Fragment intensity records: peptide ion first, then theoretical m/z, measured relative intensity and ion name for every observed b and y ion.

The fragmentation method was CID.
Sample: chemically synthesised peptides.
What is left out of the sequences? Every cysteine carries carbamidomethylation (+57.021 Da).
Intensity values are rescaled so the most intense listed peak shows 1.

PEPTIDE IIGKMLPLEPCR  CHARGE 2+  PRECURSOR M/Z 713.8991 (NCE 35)
227.175		0.03 (b2)
284.197		0.01 (b3)
335.150		0.01 (y2)
377.238		0.02 (b7^2+)
386.195		0.01 (y6^2+)
412.292		0.09 (b4)
432.202		0.25 (y3)
442.737		0.02 (y7^2+)
498.302		0.01 (b9^2+)
508.257		0.02 (y8^2+)
543.332		0.19 (b5)
561.245		0.06 (y4)
572.304		0.08 (y9^2+)
600.815		0.24 (y10^2+)
626.843		0.01 (b11^2+)
656.416		0.54 (b6)
657.357		0.31 (y11^2+)
674.329		0.07 (y5)
753.469		0.02 (b7)
771.382		1.00 (y6)
866.553		0.05 (b8)
884.466		0.38 (y7)
995.596		0.19 (b9)
1015.506		0.39 (y8)
1143.601		0.02 (y9)
1200.623		0.09 (y10)
1252.679		0.02 (b11)

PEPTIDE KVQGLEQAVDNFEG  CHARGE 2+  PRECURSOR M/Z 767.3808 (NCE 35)
352.150		0.07 (y3)
356.229		0.07 (b3)
466.193		0.04 (y4)
477.274		0.02 (b9^2+)
526.335		0.24 (b5)
581.220		0.31 (y5)
591.809		0.08 (b11^2+)
655.377		0.24 (b6)
665.344		0.66 (b12^2+)
680.289		0.21 (y6)
729.865		1.00 (b13^2+)
751.326		0.16 (y7)
783.436		0.18 (b7)
854.473		0.23 (b8)
879.384		0.20 (y8)
953.541		0.94 (b9)
1008.427		0.21 (y9)
1068.568		0.19 (b10)
1121.511		0.02 (y10)
1178.532		0.12 (y11)
1182.611		0.20 (b11)
1306.591		0.07 (y12)
1329.680		0.20 (b12)

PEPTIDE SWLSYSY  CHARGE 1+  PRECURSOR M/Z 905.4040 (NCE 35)
269.113		0.07 (y2)
274.119		0.12 (b2)
387.203		0.20 (b3)
432.177		0.08 (y3)
474.235		0.27 (b4)
519.209		0.27 (y4)
632.293		0.50 (y5)
637.298		0.68 (b5)
724.330		1.00 (b6)

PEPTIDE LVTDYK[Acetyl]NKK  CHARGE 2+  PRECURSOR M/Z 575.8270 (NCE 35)
213.160		0.13 (b2)
275.208		0.01 (y2)
314.207		0.03 (b3)
361.713		0.09 (y5^2+)
381.705		0.03 (b6^2+)
389.251		0.05 (y3)
419.227		0.02 (y6^2+)
429.234		0.08 (b4)
469.751		1.00 (y7^2+)
519.285		0.25 (y8^2+)
559.356		0.08 (y4)
592.298		0.02 (b5)
722.420		0.27 (y5)
762.403		0.03 (b6)
837.446		0.19 (y6)
876.446		0.02 (b7)
938.494		0.74 (y7)
1004.541		0.06 (b8)
1037.563		0.01 (y8)

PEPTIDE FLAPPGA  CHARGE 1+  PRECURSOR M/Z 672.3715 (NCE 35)
244.129		0.13 (y3)
341.182		1.00 (y4)
412.219		0.21 (y5)
429.250		0.06 (b4)
525.303		0.07 (y6)
526.302		0.04 (b5)
583.324		0.04 (b6)

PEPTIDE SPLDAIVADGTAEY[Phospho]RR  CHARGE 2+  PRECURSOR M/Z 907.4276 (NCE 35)
298.176		0.02 (b3)
413.203		0.04 (b4)
484.240		0.08 (b5)
524.216		0.02 (y8^2+)
559.735		0.06 (y9^2+)
574.250		0.13 (y3)
597.324		0.10 (b6)
609.269		0.07 (y10^2+)
665.811		0.04 (y11^2+)
696.393		0.10 (b7)
701.330		0.43 (y12^2+)
703.292		0.08 (y4)
758.843		0.31 (y13^2+)
767.430		0.07 (b8)
774.329		0.14 (y5)
815.385		0.48 (y14^2+)
820.372		0.07 (b15^2+)
863.912		0.19 (y15^2+)
875.377		0.31 (y6)
882.457		0.39 (b9)
932.399		1.00 (y7)
1040.526		0.06 (b11)
1047.426		0.08 (y8)
1111.563		0.04 (b12)
1118.463		0.11 (y9)
1217.531		0.08 (y10)
1240.606		0.05 (b13)
1330.615		0.03 (y11)
1401.652		0.02 (y12)
1483.635		0.01 (b14)
1639.736		0.04 (b15)

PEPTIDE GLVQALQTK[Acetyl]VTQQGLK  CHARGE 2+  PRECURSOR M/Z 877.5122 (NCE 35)
260.197		0.01 (y2)
270.181		0.02 (b3)
317.218		0.12 (y3)
398.240		0.02 (b4)
445.277		0.19 (y4)
469.277		0.10 (b5)
540.824		0.01 (b10^2+)
573.336		0.24 (y5)
582.361		0.30 (b6)
643.377		0.01 (y11^2+)
655.377		0.01 (b12^2+)
674.383		1.00 (y6)
710.420		0.20 (b7)
742.925		0.23 (y13^2+)
747.917		0.11 (b14^2+)
773.452		0.56 (y7)
792.459		0.13 (y14^2+)
804.459		0.05 (b15^2+)
811.467		0.20 (b8)
849.001		0.05 (y15^2+)
943.557		0.45 (y8)
981.573		0.28 (b9)
1044.605		0.71 (y9)
1080.641		0.56 (b10)
1172.663		0.59 (y10)
1181.689		0.27 (b11)
1285.747		0.30 (y11)
1309.747		0.20 (b12)
1356.785		0.22 (y12)
1437.806		0.22 (b13)
1484.843		0.03 (y13)
1494.828		0.04 (b14)
1607.911		0.20 (b15)